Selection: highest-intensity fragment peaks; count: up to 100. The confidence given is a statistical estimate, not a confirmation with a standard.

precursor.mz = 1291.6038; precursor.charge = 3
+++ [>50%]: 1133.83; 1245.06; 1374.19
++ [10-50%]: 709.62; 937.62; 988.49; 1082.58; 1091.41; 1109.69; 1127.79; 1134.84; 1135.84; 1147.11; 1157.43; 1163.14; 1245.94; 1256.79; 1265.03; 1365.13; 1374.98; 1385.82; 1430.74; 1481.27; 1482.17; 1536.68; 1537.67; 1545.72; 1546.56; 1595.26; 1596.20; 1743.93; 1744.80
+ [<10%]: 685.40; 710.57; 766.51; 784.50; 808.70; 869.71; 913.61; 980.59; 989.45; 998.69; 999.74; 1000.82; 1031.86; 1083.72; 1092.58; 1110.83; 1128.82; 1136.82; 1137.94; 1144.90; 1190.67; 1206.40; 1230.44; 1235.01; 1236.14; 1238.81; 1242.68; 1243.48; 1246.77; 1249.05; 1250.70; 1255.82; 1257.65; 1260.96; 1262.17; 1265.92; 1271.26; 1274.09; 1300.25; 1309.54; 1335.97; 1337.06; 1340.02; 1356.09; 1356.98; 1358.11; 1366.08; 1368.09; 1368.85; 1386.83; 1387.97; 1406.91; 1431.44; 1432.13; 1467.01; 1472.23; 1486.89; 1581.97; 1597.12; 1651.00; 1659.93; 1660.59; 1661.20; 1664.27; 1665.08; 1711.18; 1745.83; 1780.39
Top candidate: EEEPAEVETLEEPVETSPVDEQAAMPVEVPEQHAK
Reliability: 99%
Lower-ranked matches: -
Mods: none | Molecular formula: C165H258N40O65S | Theoretical neutral mass: 3871.7833 Da | Precursor mass error: +1.6 ppm | Explained intensity: 43% | Cleavages seen: 17 of 34 | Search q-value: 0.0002 | Protein match: Uncharacterized protein (SELMODRAFT_443333, D8S0I6) | Protein positions: 1245-1279 | Taxon: Selaginella moellendorffii | Order not shown by the fragments: E2-E6, T9-L10, P13-V14, E15-T16, S17-P18, V19-Q22, P26-V27, P30-K35
Fragment assignments: b(6) = 685.40; y(6) = 709.62; y(6) isotope = 710.57; b(7)-18 = 766.51; b(7) = 784.50; y(7) = 808.70; b(8) = 913.61; y(8) = 937.62; b(18)^2 = 998.69; y(19)^2 = 1031.86; b(10)-18 = 1109.69; b(10)-18 isotope = 1110.83; b(10) = 1127.79; b(10) isotope = 1128.82; y(10) = 1133.83; y(10) isotope = 1134.84; b(11)-18 = 1238.81; y(23)^2 = 1245.06; y(34)^3 = 1249.05; b(11) = 1256.79; b(11) isotope = 1257.65; y(11) = 1265.03; y(11) isotope = 1265.92; y(24)^2 = 1309.54; y(12) = 1335.97; y(12) isotope = 1337.06; b(12) = 1385.82; b(12) isotope = 1386.83; y(13) = 1406.91; y(28)-18^2 = 1536.68; y(28)^2 = 1545.72; b(14) = 1581.97; y(29)^2 = 1595.26

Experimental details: The material is from Selaginella moellendorffii. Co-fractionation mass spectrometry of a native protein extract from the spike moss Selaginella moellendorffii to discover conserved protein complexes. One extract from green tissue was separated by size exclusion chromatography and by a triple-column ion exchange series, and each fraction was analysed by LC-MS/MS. Sample details: run type: fraction series; material: green tissue; extract: native protein extract, size exclusion chromatography; fraction: SEC fraction 06. Digestion protease: trypsin. The instrument used was Orbitrap Fusion Lumos. MS2 resolution: low (0.5 m/z tolerance).